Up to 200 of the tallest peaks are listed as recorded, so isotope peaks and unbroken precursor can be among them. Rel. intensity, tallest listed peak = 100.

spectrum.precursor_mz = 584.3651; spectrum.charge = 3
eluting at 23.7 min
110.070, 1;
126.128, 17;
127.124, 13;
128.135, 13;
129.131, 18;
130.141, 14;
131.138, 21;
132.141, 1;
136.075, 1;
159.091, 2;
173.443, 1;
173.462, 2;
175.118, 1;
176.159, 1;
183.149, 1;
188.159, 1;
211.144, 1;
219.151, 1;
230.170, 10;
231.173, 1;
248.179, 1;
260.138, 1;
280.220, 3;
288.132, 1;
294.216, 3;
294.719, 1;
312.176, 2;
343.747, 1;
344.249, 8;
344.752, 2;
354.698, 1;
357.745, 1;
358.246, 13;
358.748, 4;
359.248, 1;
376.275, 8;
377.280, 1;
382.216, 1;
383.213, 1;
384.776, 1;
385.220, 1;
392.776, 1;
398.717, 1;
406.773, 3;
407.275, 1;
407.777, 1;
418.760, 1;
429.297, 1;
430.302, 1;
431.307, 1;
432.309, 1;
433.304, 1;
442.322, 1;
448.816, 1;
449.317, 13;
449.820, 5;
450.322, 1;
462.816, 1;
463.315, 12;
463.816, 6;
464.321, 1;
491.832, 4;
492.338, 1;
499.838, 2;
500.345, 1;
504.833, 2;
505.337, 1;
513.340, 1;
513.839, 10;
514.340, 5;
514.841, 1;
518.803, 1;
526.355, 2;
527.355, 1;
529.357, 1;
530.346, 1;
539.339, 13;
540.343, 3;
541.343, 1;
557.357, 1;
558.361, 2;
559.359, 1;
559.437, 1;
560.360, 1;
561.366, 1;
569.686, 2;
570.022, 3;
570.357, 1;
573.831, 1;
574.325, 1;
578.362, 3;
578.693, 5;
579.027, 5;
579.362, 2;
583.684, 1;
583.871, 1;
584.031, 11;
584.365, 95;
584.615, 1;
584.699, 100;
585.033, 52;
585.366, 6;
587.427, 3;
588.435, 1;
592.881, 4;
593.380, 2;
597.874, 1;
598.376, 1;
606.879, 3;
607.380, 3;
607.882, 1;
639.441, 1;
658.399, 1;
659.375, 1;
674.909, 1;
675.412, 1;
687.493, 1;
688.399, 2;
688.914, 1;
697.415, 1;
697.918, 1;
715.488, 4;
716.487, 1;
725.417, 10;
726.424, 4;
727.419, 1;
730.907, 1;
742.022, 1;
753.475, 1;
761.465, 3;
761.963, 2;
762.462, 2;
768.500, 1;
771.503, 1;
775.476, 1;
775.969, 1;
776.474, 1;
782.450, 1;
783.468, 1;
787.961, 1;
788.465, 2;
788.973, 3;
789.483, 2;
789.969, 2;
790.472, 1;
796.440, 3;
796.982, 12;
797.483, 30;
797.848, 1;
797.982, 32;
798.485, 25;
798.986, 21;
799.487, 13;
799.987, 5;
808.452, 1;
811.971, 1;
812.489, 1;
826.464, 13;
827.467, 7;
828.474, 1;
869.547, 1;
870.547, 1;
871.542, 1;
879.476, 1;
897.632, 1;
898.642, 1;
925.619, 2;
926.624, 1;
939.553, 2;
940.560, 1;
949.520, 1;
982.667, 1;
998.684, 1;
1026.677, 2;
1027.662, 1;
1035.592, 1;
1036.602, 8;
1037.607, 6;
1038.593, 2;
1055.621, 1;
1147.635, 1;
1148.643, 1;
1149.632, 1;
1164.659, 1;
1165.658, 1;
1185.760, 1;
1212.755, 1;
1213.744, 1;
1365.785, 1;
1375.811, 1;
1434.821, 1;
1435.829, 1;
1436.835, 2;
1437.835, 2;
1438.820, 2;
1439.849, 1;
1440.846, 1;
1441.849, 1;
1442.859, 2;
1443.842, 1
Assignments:
376.275 y1 +K[TMT6plex]
539.339 y2 +Y
725.417 y3 +W
826.464 y4 +T
939.553 y5 +L
1036.602 y6 +P
518.803 y6^2
1164.659 y7 +Q
587.427 b1 +[TMT6plex]-K[TMT6plex]
294.216 b1^2
715.488 b2 +Q
358.246 b2^2
406.773 b3^2 +P
925.619 b4 +L
463.315 b4^2
1026.677 b5 +T
513.839 b5^2
1212.755 b6 +W
606.879 b6^2
1375.811 b7 +Y
354.698 y3-NH3^2
808.452 y4-H2O
1147.635 y7-NH3
573.831 y7-H2O^2
574.325 y7-NH3^2
504.833 b5-H2O^2
597.874 b6-H2O^2
559.437 a1
687.493 a2
897.632 a4
578.362 prec-H2O^3
578.693 prec-NH3^3
584.365 prec^3
183.149 int PL-CO
211.144 int PL
260.138 int TW-CO
288.132 int TW
136.075 imm(Y)
159.091 imm(W)
230.170 whole tag
126.128 tag reporter
127.124 tag reporter
128.135 tag reporter
129.131 tag reporter
130.141 tag reporter
131.138 tag reporter
132.141 tag reporter isotope
231.173 whole tag isotope
294.719 b1^2 isotope
358.748 b2^2 isotope
359.248 b2^2 2nd isotope
377.280 y1 isotope
407.275 b3^2 isotope
407.777 b3^2 2nd isotope
463.816 b4^2 isotope
464.321 b4^2 2nd isotope
505.337 b5-H2O^2 isotope
514.340 b5^2 isotope
514.841 b5^2 2nd isotope
540.343 y2 isotope
541.343 y2 2nd isotope
579.027 prec-NH3^3 isotope
579.362 prec-NH3^3 2nd isotope
584.699 prec^3 isotope
585.033 prec^3 2nd isotope
585.366 prec^3 3rd isotope
588.435 b1 isotope
598.376 b6-H2O^2 isotope
607.380 b6^2 isotope
607.882 b6^2 2nd isotope
716.487 b2 isotope
726.424 y3 isotope
827.467 y4 isotope
828.474 y4 2nd isotope
898.642 a4 isotope
926.624 b4 isotope
940.560 y5 isotope
1037.607 y6 isotope
1148.643 y7-NH3 isotope
1165.658 y7 isotope
Putative IDs:
1) [TMT6plex]-K[TMT6plex]QPLTWYK[TMT6plex] | confident, 99%
Mods: a TMT 6/10/11-plex tag on the N-terminus, a TMT 6/10/11-plex tag on K1 and a TMT 6/10/11-plex tag on K8
Chemical formula: C76[13C]12H138N15[15N]3O18
Bonds covered: 7 of 7
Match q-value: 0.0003
Stretches of unproven order: none

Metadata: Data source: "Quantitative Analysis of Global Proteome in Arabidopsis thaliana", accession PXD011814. Source species: Arabidopsis thaliana. Quantitative proteomics of Arabidopsis thaliana seedlings comparing the gr1 mutant with wild type. Samples were TMT 6-plex labelled, pooled and fractionated by high pH reverse-phase HPLC, so each run is one fraction of the mixed sample. The sample: material: seedling. For digestion, trypsin was used. Instrument used: Q Exactive. Fragmentation used: HCD.